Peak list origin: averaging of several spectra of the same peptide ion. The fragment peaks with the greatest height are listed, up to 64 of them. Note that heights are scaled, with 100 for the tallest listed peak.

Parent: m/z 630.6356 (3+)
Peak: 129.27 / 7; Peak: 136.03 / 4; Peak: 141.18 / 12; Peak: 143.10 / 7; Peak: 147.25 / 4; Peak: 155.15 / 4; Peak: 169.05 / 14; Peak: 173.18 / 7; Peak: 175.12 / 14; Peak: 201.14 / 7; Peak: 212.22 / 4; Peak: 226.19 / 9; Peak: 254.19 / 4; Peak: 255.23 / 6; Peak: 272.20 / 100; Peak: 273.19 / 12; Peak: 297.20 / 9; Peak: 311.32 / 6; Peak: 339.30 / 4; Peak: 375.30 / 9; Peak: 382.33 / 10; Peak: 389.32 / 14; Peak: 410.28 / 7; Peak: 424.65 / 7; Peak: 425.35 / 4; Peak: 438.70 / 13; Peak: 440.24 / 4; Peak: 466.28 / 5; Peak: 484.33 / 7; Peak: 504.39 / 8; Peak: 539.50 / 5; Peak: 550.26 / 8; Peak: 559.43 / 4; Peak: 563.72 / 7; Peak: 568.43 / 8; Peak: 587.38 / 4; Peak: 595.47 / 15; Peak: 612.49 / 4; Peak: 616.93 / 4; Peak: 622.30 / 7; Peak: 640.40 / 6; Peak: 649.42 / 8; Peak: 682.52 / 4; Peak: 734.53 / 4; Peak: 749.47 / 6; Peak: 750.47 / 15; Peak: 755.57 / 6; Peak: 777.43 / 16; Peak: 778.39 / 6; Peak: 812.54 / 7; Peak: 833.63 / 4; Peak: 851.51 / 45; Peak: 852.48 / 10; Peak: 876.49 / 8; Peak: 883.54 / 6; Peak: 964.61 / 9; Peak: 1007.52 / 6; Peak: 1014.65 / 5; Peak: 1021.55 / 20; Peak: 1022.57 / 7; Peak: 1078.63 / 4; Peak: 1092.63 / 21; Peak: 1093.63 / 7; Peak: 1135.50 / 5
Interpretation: AESSHQHVMAGPASLDPR
Confidence: high
Modifications: none | Formula: C78H124N26O27S | Backbone bonds with an ion: 10 of 17 | Stretches of unproven order: A1-E2, H5-H7, P12-A13, S14-D16
Fragment ions:
Peak: 129.27 / 7 = ?; Peak: 136.03 / 4 = ?; Peak: 141.18 / 12 = ?; Peak: 143.10 / 7 = ?; Peak: 147.25 / 4 = ?; Peak: 155.15 / 4 = ?; Peak: 169.05 / 14 = ?; Peak: 173.18 / 7 = a2; Peak: 175.12 / 14 = y1; Peak: 201.14 / 7 = b2; Peak: 212.22 / 4 = ?; Peak: 226.19 / 9 = ?; Peak: 254.19 / 4 = y2-H2O; Peak: 255.23 / 6 = y2-NH3; Peak: 272.20 / 100 = y2; Peak: 273.19 / 12 = ?; Peak: 297.20 / 9 = ?; Peak: 311.32 / 6 = ?; Peak: 339.30 / 4 = ?; Peak: 375.30 / 9 = b4; Peak: 382.33 / 10 = ?; Peak: 389.32 / 14 = b7++; Peak: 410.28 / 7 = ?; Peak: 424.65 / 7 = ?; Peak: 425.35 / 4 = ?; Peak: 438.70 / 13 = b8++; Peak: 440.24 / 4 = ?; Peak: 466.28 / 5 = ?; Peak: 484.33 / 7 = a5; Peak: 504.39 / 8 = b9++; Peak: 539.50 / 5 = ?; Peak: 550.26 / 8 = ?; Peak: 559.43 / 4 = ?; Peak: 563.72 / 7 = ?; Peak: 568.43 / 8 = b11++; Peak: 587.38 / 4 = y5; Peak: 595.47 / 15 = ?; Peak: 612.49 / 4 = ?; Peak: 616.93 / 4 = ?; Peak: 622.30 / 7 = b6-H2O; Peak: 640.40 / 6 = ?; Peak: 649.42 / 8 = ?; Peak: 682.52 / 4 = ?; Peak: 734.53 / 4 = ?; Peak: 749.47 / 6 = ?; Peak: 750.47 / 15 = ?; Peak: 755.57 / 6 = y7; Peak: 777.43 / 16 = b7; Peak: 778.39 / 6 = b7 M+1; Peak: 812.54 / 7 = y8; Peak: 833.63 / 4 = ?; Peak: 851.51 / 45 = ?; Peak: 852.48 / 10 = ?; Peak: 876.49 / 8 = b8; Peak: 883.54 / 6 = y9; Peak: 964.61 / 9 = ?; Peak: 1007.52 / 6 = b9; Peak: 1014.65 / 5 = y10; Peak: 1021.55 / 20 = ?; Peak: 1022.57 / 7 = ?; Peak: 1078.63 / 4 = b10; Peak: 1092.63 / 21 = ?; Peak: 1093.63 / 7 = ?; Peak: 1135.50 / 5 = b11

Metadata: The sample was taken from Zea mays. Which fragmentation method? HCD. Fragment tolerance: 0.5 m/z.